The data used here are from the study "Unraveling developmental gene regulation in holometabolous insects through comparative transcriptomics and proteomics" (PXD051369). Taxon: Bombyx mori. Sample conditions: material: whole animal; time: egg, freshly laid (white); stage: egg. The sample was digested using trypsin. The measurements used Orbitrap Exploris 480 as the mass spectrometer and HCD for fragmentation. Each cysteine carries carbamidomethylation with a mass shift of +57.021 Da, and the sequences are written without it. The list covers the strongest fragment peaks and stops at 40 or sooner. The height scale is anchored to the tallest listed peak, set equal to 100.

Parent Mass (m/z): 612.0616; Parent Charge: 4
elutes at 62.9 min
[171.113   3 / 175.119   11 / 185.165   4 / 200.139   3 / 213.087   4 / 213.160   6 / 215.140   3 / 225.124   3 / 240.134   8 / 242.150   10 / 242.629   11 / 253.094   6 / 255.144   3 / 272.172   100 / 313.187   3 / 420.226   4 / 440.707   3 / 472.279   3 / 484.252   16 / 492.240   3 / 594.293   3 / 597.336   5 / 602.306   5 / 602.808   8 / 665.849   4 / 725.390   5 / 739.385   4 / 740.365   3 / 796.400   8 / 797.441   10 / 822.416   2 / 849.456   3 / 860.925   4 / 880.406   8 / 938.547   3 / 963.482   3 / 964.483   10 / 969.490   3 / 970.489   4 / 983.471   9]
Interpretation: LQAKLENPQHGNFNEQLPDPR (confidence 0.99)
Precursor mass error: -1.0 ppm; Share of listed intensity explained: 62%; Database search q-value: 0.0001; Precursor neutral mass: 2444.217 Da; Order not fixed by the main ion series: L1-Q2, K4-N12, P18-D19
Annotated peaks: 175.119 -> y1+ +R, 272.172 -> y2+ +P, 484.252 -> y4+ +PD, 242.629 -> y4++, 597.336 -> y5+ +L, 725.390 -> y6+ +Q, 242.150 -> b2+ +LQ, 313.187 -> b3+ +A, 665.849 -> b12++, 739.385 -> b13++ +F, 796.400 -> b14++ +N, 860.925 -> b15++ +E, 255.144 -> y2-NH3+, 225.124 -> b2-NH3+, 200.139 -> int(AK), 213.087 -> int(PD)